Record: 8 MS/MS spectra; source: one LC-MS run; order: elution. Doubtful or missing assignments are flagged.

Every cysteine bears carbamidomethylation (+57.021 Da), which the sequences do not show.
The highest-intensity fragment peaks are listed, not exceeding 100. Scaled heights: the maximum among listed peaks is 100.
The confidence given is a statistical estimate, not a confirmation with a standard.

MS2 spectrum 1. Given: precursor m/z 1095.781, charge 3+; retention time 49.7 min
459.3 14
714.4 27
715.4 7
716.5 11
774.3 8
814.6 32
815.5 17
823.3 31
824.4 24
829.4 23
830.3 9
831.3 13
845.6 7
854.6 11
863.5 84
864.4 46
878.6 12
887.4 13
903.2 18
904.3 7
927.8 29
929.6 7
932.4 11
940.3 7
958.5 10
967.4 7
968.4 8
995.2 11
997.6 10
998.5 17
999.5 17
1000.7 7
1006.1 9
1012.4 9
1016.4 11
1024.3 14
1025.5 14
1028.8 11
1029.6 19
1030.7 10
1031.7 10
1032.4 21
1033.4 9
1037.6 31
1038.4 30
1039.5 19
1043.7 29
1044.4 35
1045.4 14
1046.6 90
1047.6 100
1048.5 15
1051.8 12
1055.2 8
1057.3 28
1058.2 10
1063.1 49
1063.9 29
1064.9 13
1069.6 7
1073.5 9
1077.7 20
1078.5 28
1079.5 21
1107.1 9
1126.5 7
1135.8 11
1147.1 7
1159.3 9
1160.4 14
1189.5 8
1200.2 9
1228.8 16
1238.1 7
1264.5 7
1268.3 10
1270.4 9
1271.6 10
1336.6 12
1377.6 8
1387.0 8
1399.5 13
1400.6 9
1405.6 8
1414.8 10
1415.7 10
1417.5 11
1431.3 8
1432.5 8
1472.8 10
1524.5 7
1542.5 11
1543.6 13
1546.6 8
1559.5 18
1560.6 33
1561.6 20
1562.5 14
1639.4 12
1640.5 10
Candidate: ELVGDTGSQEGDN(deam)EQPSGSET(ph)EEDPSASPQK (confidence 50%) or ELVGDTGSQEGDNEQPSGS(ph)ETEEDPSASPQK via the M+1 peak (confidence 10%) or ELVGDTGSQEGDNEQPSGSET(ph)EEDPSASPQK via the M+1 peak (confidence 10%) or ELVGDTGSQEGDNEQPS(ph)GSETEEDPSASPQK via the M+1 peak (confidence 10%)
Protein: Small integral membrane protein 13 (Smim13, E9Q942); Measured neutral mass: 3284.321 Da
Ion assignments for the leading candidate: 459.3 = y4; 714.4 = y7; 829.4 = y8; 958.5 = y9; 1268.3 = y11; 863.5 = y16(2+); 1107.1 = y20(2+); 1135.8 = y21(2+); 1200.2 = y22(2+); 1472.8 = y28(2+); 887.4 = b9; 1016.4 = b10; 1073.5 = b11; 1432.5 = b14; 1560.6 = b15; 940.3 = y9-18; 1069.6 = y10-18; 1524.5 = y14-17; 878.6 = y17-98(2+); 1126.5 = y21-18(2+); 1377.6 = y26-18(2+); 998.5 = b10-18; 999.5 = b10-17; 814.6 = y16-98(2+) or y15(2+); 1063.1 = p-98(3+); 715.4 = y7 13C; 830.3 = y8 13C; 1000.7 = b10-17 13C; 1561.6 = b15 13C

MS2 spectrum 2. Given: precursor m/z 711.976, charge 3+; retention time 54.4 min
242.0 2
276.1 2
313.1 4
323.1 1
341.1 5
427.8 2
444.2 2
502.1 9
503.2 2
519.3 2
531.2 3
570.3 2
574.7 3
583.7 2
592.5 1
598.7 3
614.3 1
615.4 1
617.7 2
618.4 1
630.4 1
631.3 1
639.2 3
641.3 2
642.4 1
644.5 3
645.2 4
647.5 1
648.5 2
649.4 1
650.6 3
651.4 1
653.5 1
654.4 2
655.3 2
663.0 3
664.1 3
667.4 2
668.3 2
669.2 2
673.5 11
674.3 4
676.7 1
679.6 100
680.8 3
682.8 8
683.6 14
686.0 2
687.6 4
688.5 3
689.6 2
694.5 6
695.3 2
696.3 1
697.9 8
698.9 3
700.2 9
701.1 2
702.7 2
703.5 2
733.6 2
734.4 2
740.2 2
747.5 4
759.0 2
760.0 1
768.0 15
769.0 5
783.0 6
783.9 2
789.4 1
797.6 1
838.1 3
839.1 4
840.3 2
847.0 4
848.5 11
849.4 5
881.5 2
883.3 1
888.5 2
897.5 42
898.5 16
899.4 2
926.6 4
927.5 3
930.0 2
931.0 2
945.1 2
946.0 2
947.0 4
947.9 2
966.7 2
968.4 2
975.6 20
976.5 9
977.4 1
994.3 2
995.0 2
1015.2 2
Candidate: SPGVTQAVVEEHCAS(ph)PEEK (confidence 99%)
Modified residues: phosphorylation on S15; Molecular formula: C85H137N24O36PS; Calculated mass: 2132.9086 Da; Protein: Microtubule-associated protein 1B (Map1b, P14873); Measured neutral mass: 2132.906 Da; Cleavage: one end was not made by the enzyme
Ion assignments: 502.1 = y4; 747.5 = y12(2+); 783.0 = y13(2+); 847.0 = y14(2+); 897.5 = y15(2+); 947.0 = y16(2+); 975.6 = y17(2+); 341.1 = b4; 930.0 = b17(2+); 848.5 = y15-98(2+); 768.0 = b15-98(2+); 679.6 = p-98(3+); 503.2 = y4 13C

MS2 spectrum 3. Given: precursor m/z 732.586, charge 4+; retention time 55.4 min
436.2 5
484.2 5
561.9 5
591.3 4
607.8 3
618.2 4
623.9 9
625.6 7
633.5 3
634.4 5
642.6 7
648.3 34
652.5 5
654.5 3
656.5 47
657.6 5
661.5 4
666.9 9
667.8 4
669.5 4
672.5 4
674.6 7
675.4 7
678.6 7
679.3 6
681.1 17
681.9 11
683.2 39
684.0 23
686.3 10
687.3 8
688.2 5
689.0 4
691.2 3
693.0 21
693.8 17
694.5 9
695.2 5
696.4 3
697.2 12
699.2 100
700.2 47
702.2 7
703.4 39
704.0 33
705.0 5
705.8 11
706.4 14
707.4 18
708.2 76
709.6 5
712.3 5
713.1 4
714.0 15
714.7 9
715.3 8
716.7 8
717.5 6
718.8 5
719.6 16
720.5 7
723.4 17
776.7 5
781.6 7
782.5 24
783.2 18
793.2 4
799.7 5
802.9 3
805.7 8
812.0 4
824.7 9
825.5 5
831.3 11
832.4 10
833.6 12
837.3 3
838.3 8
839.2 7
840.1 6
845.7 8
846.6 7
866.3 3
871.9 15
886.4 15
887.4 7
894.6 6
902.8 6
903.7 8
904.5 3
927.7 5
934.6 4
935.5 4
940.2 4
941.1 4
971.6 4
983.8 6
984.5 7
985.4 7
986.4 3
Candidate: ANKTS(ph)PTSGEGTRPGGIIHVYGDDSSDK via the M+1 peak (confidence 60%) or ANKTSPTS(ph)GEGTRPGGIIHVYGDDSSDK via the M+1 peak (confidence 15%) or ANKT(ph)SPTSGEGTRPGGIIHVYGDDSSDK via the M+1 peak (confidence 10%) or ANKTSPT(ph)SGEGTRPGGIIHVYGDDSSDK via the M+1 peak (confidence 5%)
Measured neutral mass: 2926.315 Da (M+1 peak)
Ion assignments for the leading candidate: 436.2 = y4; 723.4 = y7; 886.4 = y8; 985.4 = y9; 703.4 = y13(2+); 716.7 = y21(3+); 871.9 = y25(3+); 679.3 = b6; 831.3 = b24(3+); 708.2 = p-98(4+); 887.4 = y8 13C; 986.4 = y9 13C

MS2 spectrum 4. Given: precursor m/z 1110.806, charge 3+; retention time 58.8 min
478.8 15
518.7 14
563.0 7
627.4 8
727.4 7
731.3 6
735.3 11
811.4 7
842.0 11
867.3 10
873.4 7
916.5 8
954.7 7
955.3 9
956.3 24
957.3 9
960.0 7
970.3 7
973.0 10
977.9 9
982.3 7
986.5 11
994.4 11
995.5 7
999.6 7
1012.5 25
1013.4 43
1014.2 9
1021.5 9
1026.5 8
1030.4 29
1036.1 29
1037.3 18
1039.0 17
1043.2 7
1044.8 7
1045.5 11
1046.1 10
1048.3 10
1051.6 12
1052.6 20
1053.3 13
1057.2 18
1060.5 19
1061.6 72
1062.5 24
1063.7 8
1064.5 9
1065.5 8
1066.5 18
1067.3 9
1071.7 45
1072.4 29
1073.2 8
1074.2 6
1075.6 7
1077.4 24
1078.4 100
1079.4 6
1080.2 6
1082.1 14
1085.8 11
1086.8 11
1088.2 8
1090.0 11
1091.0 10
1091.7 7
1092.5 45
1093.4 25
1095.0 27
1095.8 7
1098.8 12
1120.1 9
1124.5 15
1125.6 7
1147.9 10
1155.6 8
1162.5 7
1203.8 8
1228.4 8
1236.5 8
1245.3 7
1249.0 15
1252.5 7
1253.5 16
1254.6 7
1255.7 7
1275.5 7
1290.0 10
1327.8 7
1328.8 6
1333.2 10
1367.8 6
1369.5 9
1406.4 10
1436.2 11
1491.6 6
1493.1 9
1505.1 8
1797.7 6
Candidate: GEGESPPVN(deam)GTDEAAGAT(ph)GDAIEPAPPSQEAEAK (confidence 40%) or GEGES(ph)PPVNGTDEAAGATGDAIEPAPPSQEAEAK via the M+1 peak (confidence 20%)
Measured neutral mass: 3329.396 Da
Ion assignments for the leading candidate: 956.3 = y9; 478.8 = y9(2+); 1124.5 = y11; 563.0 = y11(2+); 1253.5 = y12; 627.4 = y12(2+); 960.0 = y19(2+); 1436.2 = y29(2+); 1026.5 = b11; 1493.1 = b31(2+); 1252.5 = b13-18; 735.3 = b8-18 or b16(2+); 1290.0 = y26(2+) or y27-98(2+); 1078.4 = p-98(3+); 957.3 = y9 13C; 1125.6 = y11 13C; 1254.6 = y12 13C

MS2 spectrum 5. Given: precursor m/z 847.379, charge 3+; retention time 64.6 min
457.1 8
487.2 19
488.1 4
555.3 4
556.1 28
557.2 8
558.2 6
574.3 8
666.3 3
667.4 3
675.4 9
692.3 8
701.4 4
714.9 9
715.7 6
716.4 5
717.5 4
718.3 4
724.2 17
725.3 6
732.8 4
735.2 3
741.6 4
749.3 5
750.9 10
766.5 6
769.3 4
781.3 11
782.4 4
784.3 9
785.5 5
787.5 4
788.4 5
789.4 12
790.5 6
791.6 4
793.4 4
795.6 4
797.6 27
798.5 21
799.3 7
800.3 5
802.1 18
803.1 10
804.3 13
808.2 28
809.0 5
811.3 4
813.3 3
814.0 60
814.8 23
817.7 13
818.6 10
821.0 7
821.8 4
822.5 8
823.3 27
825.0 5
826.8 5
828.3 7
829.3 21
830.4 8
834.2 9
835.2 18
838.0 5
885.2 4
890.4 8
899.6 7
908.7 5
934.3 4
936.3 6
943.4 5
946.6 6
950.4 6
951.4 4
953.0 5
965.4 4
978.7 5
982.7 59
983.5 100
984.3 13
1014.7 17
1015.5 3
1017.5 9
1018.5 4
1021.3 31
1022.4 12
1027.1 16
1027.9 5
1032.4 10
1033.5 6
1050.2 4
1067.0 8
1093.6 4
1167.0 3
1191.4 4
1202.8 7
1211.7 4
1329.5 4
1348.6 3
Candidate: LSPEEPAPEAPETPET(ph)PEAPGGSAV via the M+1 peak (confidence 55%) or LSPEEPAPEAPET(ph)PETPEAPGGSAV via the M+1 peak (confidence 15%)
Measured neutral mass: 2539.115 Da (M+1 peak)
Ion assignments for the leading candidate: 487.2 = y6; 784.3 = y9; 965.4 = y10; 1191.4 = y12; 556.1 = b5; 724.2 = b7; 950.4 = b9; 1021.3 = b10; 1348.6 = b13; 1027.1 = b19(2+); 829.3 = b16-98(2+); 982.7 = b18-18(2+); 814.0 = p-98(3+); 488.1 = y6 13C; 557.2 = b5 13C; 725.3 = b7 13C; 951.4 = b9 13C; 1022.4 = b10 13C

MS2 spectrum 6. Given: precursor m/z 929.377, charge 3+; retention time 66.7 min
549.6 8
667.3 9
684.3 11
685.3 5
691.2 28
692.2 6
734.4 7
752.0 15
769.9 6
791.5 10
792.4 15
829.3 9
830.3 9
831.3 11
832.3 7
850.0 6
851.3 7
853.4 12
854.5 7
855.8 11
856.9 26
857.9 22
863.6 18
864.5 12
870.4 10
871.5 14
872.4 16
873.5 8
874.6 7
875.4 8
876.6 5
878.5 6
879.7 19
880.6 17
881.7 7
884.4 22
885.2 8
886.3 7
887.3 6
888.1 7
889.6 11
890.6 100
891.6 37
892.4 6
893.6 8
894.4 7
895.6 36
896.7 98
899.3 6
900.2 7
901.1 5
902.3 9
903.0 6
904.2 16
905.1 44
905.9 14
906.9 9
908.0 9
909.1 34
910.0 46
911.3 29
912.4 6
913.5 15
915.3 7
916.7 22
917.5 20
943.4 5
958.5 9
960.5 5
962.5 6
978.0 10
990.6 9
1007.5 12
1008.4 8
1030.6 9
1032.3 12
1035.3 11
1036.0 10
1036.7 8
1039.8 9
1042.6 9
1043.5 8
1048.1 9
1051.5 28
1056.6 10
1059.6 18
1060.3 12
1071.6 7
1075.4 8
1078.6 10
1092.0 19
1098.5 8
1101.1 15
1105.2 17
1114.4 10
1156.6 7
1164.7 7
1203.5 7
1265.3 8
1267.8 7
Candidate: QSQIQVFEDGADTTS(ph)PET(ph)PDSSASK via the M+1 peak (confidence 30%) or QSQIQVFEDGADT(ph)TS(ph)PETPDSSASK via the M+1 peak (confidence 20%) or QSQIQVFEDGADTT(ph)S(ph)PETPDSSASK via the M+1 peak (confidence 10%) or QSQIQVFEDGADT(ph)TSPET(ph)PDSSASK via the M+1 peak (confidence 5%)
Measured neutral mass: 2785.109 Da (M+1 peak)
Ion assignments for the leading candidate: 691.2 = y7; 872.4 = y8; 1098.5 = y10; 1265.3 = y11; 734.4 = y13(2+); 855.8 = y16(2+); 913.5 = y17(2+); 978.0 = y18(2+); 1051.5 = y19(2+); 1101.1 = y20(2+); 684.3 = b6; 831.3 = b7; 960.5 = b8; 1075.4 = b9; 1203.5 = b11; 1048.1 = b18(2+); 667.3 = b6-17; 943.4 = b8-17; 1105.2 = b20-98(2+); 896.7 = p-98(3+); 692.2 = y7 13C; 832.3 = b7 13C; 873.5 = y8 13C

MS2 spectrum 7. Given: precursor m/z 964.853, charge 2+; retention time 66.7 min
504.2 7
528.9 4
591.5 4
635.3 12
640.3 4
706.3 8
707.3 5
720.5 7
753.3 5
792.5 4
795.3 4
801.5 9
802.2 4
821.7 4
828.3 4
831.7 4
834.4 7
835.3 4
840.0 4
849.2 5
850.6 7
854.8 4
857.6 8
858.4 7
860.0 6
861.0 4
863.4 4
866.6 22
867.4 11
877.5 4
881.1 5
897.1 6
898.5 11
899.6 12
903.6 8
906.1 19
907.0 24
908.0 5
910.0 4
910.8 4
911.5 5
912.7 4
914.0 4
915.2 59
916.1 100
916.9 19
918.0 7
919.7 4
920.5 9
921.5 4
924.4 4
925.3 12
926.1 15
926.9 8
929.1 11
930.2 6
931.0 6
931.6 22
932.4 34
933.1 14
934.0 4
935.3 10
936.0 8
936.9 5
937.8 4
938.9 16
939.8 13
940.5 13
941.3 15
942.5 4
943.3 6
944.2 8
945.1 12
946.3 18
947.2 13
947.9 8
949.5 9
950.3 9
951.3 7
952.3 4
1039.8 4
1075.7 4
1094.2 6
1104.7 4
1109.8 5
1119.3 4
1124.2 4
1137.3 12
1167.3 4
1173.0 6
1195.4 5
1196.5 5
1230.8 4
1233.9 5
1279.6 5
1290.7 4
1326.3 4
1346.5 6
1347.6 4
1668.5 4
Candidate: DIGS(ph)EST(ph)EDQAMEDIK via the M+1 peak (confidence 50%) or DIGS(ph)ES(ph)TEDQAMEDIK via the M+1 peak (confidence 45%)
Protein: Alpha-S1-casein (CSN1S1, P02662); Measured neutral mass: 1927.691 Da (M+1 peak)
Ion assignments for the leading candidate: 504.2 = y4; 635.3 = y5; 706.3 = y6; 834.4 = y7; 949.5 = y8; 1346.5 = y11; 907.0 = y15(2+); 1094.2 = b9; 1668.5 = b14; 932.4 = y8-17; 801.5 = y14-98(2+); 1124.2 = b10-98; 1195.4 = b11-98; 1326.3 = b12-98; 915.2 = p-98(2+); 835.3 = y7 13C; 1196.5 = b11-98 13C; 1347.6 = y11 13C

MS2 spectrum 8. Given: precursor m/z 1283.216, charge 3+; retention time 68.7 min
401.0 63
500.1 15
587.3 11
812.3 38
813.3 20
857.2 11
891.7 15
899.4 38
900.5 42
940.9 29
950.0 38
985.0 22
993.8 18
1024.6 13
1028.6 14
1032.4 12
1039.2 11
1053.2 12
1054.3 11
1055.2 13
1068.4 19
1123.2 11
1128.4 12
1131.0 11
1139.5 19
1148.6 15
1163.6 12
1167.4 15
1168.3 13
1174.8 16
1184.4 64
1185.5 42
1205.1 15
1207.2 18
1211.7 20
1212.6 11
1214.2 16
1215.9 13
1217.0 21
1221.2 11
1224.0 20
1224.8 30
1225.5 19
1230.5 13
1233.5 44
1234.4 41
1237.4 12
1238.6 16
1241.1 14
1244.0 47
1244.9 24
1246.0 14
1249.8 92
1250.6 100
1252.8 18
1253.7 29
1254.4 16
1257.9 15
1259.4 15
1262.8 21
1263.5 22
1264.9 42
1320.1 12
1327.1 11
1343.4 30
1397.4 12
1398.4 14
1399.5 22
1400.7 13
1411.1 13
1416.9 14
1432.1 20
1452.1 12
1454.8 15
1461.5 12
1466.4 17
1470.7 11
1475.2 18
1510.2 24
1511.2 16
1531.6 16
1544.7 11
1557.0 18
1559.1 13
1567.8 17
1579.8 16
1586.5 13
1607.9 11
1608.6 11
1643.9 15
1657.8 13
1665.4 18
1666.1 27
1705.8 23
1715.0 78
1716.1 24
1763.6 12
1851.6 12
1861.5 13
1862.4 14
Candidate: QQGLDDAEQGS(ph)LS(ph)DDAASVSQIQSQTQSPQSVPER via the M+1 peak (confidence 35%) or QQGLDDAEQGSLS(ph)DDAAS(ph)VSQIQSQTQSPQSVPER via the M+1 peak (confidence 10%) or QQGLDDAEQGSLS(ph)DDAASVSQIQS(ph)QTQSPQSVPER via the M+1 peak (confidence 5%) or QQGLDDAEQGS(ph)LSDDAAS(ph)VSQIQSQTQSPQSVPER via the M+1 peak (confidence 5%)
Measured neutral mass: 3846.626 Da (M+1 peak)
Ion assignments for the leading candidate: 401.0 = y3; 500.1 = y4; 587.3 = y5; 812.3 = y7; 899.4 = y8; 1128.4 = y10; 1343.4 = y12; 900.5 = y16(2+); 950.0 = y17(2+); 1262.8 = y23(2+); 857.2 = b8; 1861.5 = b17; 1139.5 = b22-98(2+); 1250.6 = p-98(3+); 813.3 = y7 13C; 1862.4 = b17 13C

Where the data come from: Organism of origin: Mus musculus. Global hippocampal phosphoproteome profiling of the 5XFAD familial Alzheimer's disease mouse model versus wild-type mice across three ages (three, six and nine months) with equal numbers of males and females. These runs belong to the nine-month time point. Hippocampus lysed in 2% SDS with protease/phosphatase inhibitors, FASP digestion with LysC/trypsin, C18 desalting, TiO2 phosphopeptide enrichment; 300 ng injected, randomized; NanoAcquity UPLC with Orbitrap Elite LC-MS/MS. Recorded for this sample: material: hippocampus; time: 9 months of age; extract: TiO2-enriched phosphopeptides. The digesting enzyme was trypsin. These are CID spectra acquired on LTQ Orbitrap Elite. MS2 resolution: low (0.5 m/z tolerance).